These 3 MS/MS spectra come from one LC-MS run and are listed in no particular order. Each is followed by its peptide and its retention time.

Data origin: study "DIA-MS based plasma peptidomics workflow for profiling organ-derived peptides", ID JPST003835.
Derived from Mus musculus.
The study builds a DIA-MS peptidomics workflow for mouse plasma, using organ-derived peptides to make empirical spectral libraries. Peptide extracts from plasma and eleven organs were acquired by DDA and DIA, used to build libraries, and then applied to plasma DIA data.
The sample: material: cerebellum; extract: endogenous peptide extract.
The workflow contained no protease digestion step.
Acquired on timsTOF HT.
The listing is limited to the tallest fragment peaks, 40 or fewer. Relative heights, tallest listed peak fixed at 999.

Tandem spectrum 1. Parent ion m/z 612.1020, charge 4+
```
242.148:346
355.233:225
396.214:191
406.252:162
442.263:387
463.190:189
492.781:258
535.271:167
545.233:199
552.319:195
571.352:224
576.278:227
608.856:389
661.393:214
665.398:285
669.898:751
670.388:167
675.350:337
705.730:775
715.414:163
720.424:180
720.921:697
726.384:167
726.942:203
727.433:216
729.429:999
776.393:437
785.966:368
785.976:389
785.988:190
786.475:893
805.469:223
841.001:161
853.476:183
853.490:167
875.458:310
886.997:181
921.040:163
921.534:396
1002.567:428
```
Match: TVIQYGNVIQLLHLKSNKYLT
How sure: 0.99
Ion assignments: 242.15 = internal IQ, 355.23 = internal IQL, 396.21 = y3, 442.26 = b4, 463.19 = internal QYGN, 552.32 = y9(2+), 608.86 = y10(2+), 665.40 = y11(2+), 720.42 = y12-18(2+), 720.92 = y12-17(2+), 729.43 = y12(2+), 776.39 = b7, 785.97 = y13(2+), 853.48 = y7, 875.46 = b8, 921.04 = y16(2+), 1002.57 = y17(2+)
RT (min): 41.7

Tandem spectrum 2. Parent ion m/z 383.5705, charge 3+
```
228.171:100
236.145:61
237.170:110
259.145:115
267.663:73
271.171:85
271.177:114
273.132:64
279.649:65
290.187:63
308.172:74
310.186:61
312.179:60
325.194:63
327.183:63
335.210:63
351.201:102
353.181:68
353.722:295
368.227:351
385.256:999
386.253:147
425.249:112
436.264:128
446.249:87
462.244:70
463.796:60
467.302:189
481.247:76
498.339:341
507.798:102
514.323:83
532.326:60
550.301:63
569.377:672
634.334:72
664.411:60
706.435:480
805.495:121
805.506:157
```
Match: TNKVHAIPLR
How sure: 0.99
Ion assignments: 228.17 = internal KV, 271.18 = y2-17, 308.17 = internal VHA, 353.72 = y6(2+), 368.23 = y3-17, 385.26 = y3, 425.25 = b4-18, 436.26 = internal KVHA, 467.30 = y8(2+), 498.34 = y4, 569.38 = y5, 634.33 = b6-17, 706.44 = y6, 805.51 = y7
RT (min): 9.9

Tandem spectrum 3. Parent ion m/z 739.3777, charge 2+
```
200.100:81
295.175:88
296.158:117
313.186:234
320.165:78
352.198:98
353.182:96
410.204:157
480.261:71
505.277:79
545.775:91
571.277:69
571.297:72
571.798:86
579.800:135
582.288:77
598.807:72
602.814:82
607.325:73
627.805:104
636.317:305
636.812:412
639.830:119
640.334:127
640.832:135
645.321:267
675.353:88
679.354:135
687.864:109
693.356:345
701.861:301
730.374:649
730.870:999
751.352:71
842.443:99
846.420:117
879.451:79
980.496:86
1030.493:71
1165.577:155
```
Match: QALGGATKDMGKMLG
How sure: 0.99
Ion assignments: 200.10 = b2, 295.18 = b3-18, 296.16 = b3-17, 313.19 = b3, 320.17 = y3, 352.20 = b4-18, 353.18 = b4-17, 410.20 = b5-17, 480.26 = b6-18, 505.28 = y5, 545.78 = y11-18(2+), 571.28 = b12-17(2+), 579.80 = b12(2+), 582.29 = b7-17, 636.32 = y6, 636.81 = b13-17(2+), 639.83 = y13(2+), 640.33 = y13(2+) 13C, 640.83 = y13(2+) 13C2, 645.32 = b13(2+), 675.35 = y14(2+), 693.36 = b14-17(2+), 701.86 = b14(2+), 730.37 = precursor-18(2+), 730.87 = precursor-17(2+), 751.35 = y7, 842.44 = b9, 879.45 = y8, 980.50 = y9, 1030.49 = b11, 1165.58 = y12
RT (min): 21.2